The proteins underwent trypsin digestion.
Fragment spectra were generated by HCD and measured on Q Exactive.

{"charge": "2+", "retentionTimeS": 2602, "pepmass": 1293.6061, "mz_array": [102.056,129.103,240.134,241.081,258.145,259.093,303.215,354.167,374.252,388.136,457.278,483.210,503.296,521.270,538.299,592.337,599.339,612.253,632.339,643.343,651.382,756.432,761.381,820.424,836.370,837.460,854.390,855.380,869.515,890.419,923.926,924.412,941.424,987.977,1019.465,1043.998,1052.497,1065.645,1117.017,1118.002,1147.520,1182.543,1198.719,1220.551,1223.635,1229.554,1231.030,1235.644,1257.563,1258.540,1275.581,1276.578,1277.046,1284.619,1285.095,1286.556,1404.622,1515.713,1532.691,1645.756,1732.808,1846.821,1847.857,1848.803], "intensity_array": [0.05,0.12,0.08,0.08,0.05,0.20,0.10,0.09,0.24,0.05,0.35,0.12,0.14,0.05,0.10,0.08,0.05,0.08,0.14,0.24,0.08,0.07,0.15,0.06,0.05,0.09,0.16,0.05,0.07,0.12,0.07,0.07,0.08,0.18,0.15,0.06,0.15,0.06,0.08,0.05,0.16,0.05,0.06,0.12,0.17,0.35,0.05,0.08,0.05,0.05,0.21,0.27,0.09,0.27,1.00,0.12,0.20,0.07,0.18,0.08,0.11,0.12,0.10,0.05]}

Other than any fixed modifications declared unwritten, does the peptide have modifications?
Yes (cyclisation to pyroglutamate on the N-terminus).

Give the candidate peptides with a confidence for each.
* [Gln->pyro-Glu]-QLEEEKNSLQEQQEEEEEARK, probability 0.99

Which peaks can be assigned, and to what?
1285.095	precursor-NH3++
1229.554	y20-NH3++
1276.578	y10+ iso1
374.252	y3+
1275.581	y10+
259.093	int EE
1404.622	y11+
987.977	y16++
1532.691	y12+
1147.520	y9+
854.390	b7+
1019.465	y8+
761.381	y6+
1052.497	y17++
632.339	y5+
503.296	y4+
1220.551	b20++
890.419	y7+
129.103	y1-H2O+
483.210	b4+
1846.821	y15+
1732.808	y14+
303.215	y2+
354.167	b3+
941.424	b8+
1645.756	y13+
1117.017	y18++
612.253	b5+
241.081	int EE-H2O
240.134	int EK-H2O
923.926	y15++
1043.998	y17-NH3++
836.370	b7-H2O+
1257.563	y10-H2O+
1258.540	y10-NH3+
388.136	int EEE
102.056	imm. E
258.145	int EK

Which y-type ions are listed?
y2, y3, y4, y5, y6, y7, y8, y9, y10, y11, y12, y13, y14, y15, y16, y17 and y18.

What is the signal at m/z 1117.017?
The ion y18++ gives the peak at m/z 1117.017; it corresponds to the last 18 residues (EEKNSLQEQQEEEEEARK), charge 2+.

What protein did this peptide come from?
Myosin-10 (MYH10, P35580), residues 1340 to 1360.